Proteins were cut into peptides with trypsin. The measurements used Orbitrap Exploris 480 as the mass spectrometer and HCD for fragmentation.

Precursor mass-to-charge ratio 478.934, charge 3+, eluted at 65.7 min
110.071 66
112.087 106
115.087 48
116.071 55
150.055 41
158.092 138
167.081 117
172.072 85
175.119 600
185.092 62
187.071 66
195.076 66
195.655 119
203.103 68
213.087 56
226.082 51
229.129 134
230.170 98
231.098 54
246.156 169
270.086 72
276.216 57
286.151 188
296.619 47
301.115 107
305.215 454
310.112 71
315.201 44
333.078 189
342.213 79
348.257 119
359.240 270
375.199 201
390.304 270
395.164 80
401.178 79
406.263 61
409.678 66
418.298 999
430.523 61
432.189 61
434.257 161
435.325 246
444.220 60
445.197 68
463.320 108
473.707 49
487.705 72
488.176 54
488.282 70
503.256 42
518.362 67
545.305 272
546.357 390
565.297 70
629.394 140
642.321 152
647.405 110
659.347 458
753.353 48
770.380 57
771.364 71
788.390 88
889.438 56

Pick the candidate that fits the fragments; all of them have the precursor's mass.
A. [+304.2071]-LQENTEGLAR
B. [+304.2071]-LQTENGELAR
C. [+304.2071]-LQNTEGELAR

B, namely [+304.2071]-LQTENGELAR. Matched ions (b and y): 7 for A, 11 for B and 8 for C.

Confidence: very strong, 99%
Fragment matches:
ion	m/z
immonium R-NH3	112.087
y1-NH3	158.092
internal NG	172.072
y1	175.119
internal GE	187.071
internal TE-CO	203.103
internal TE-H2O	213.087
y2-NH3	229.129
internal TE	231.098
y2	246.156
internal ENG	301.115
intact tag	305.215
y3-NH3	342.213
y3	359.240
a1	390.304
b1	418.298
y4	488.282
a2	518.362
y5	545.305
b2	546.357
b3-H2O	629.394
y6-NH3	642.321
b3	647.405
y6	659.347
y7-H2O	770.380
y7-NH3	771.364
y7	788.390
y8	889.438